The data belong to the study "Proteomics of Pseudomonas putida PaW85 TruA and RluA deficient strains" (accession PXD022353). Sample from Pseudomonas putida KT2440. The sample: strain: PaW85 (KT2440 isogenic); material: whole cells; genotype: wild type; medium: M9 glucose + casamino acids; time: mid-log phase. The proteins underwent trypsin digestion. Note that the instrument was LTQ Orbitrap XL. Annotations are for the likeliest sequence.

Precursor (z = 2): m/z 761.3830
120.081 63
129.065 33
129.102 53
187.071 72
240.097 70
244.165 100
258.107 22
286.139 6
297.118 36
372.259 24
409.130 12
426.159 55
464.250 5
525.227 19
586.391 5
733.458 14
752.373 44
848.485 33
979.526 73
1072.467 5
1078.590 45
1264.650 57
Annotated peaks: y2+ +PK 244.165, y3+ +K 372.259, y5+ +TL 586.391, y6+ +F 733.458, y7+ +D 848.485, y8+ +M 979.526, y9+ +V 1078.590, y11+ +GE 1264.650, b2+ +EQ 258.107, y1-H2O+ 129.102, b2-H2O+ 240.097, b3-H2O+ 297.118, b4-H2O+ 426.159, b5-H2O+ 525.227, precursor-H2O++ 752.373, int. GE 187.071, int. GEV 286.139, immonium F 120.081
Possible identities:
- EQGEVMDFTLKPK [very strong, 99%]
Molecular formula: C67H108N16O22S; Precursor mass error: -2.0 ppm; Backbone bonds with an ion: 8 of 12; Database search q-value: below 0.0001; Taxon: Pseudomonas putida; Measured neutral mass: 1520.751 Da